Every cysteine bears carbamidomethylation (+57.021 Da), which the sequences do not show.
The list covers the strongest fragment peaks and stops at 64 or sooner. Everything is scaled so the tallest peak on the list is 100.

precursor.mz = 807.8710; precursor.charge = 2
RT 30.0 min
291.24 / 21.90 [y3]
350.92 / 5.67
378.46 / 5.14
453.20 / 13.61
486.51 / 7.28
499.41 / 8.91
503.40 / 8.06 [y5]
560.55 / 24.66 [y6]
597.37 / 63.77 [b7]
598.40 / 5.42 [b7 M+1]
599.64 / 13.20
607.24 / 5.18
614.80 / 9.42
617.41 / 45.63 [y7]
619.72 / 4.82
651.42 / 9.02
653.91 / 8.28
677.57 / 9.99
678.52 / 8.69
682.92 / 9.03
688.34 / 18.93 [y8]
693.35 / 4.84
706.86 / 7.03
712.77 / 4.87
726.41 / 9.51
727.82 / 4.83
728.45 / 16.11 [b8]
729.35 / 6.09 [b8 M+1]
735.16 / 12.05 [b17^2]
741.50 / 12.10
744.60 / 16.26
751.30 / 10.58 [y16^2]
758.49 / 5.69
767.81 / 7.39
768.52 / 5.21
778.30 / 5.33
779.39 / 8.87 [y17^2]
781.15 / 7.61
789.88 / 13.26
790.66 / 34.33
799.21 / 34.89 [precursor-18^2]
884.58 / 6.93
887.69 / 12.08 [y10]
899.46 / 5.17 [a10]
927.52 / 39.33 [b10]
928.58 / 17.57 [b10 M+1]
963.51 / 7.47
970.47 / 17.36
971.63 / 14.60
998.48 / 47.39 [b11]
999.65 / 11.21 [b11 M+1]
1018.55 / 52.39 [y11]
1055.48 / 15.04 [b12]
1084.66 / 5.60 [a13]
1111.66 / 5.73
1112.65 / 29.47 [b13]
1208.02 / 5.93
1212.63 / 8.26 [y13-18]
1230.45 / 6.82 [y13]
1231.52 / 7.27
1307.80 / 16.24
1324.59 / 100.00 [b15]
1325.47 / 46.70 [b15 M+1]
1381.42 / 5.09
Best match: GGGGRPDMAQAGGPDGSK (confidence 0.99)
Molecular formula: C63H103N23O25S | Calculated mass: 1613.7216 Da | Mass error: +3.6 ppm | Source protein: Alanine--tRNA ligase (alaS, A0A154ID90) | Residues: 853-870 | Taxon: Rhizobium leguminosarum | Neutral mass: 1613.727 Da | Order taken from the database: G3-R5, P6-D7, A9-Q10, P14-D15, G16-S17

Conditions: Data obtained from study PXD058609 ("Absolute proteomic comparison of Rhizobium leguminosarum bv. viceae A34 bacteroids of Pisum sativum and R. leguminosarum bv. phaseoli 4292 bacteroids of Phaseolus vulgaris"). Recorded for this sample: material: root nodule bacteroids. The proteins had been digested by trypsin. How were the spectra acquired? On LTQ Orbitrap, using CID. Fragment m/z values are accurate only to about 0.5.